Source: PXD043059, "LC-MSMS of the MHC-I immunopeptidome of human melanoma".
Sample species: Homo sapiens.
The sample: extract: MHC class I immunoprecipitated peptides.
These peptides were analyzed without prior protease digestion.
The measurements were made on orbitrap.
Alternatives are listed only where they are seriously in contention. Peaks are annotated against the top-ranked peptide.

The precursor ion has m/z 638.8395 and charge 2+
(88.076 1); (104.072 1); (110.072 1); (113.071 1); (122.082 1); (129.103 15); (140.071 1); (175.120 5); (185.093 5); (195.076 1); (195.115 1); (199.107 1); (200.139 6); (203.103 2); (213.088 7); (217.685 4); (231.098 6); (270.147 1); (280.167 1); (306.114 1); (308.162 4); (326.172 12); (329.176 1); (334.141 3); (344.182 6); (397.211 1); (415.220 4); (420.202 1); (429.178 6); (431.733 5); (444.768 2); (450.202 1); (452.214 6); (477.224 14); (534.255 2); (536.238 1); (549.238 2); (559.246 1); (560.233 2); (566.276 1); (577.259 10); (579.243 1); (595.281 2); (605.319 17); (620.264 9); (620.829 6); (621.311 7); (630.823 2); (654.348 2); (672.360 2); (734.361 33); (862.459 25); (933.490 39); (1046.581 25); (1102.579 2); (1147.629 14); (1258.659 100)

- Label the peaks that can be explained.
  933.49 y8
734.36 y6
862.46 y7
1046.58 y9
605.32 y5
1147.63 y10
477.22 y4
326.17 b3-H2O
213.09 b2-H2O
231.10 b2
344.18 b3
200.14 int. AK
175.12 y1
431.73 y7++
415.22 b4
672.36 b6
203.10 a2
654.35 b6-H2O
420.20 y3
397.21 b4-H2O

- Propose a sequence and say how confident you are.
  ETLAKEKGMNR [0.99]

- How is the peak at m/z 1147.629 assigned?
  That peak, m/z 1147.629, is y10: the last 10 residues (TLAKEKGMNR), charge 1+.

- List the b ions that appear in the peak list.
  b2, b3, b4 and b6.

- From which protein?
  Serine/threonine-protein kinase mTOR (MTOR, P42345), residues 247 to 257.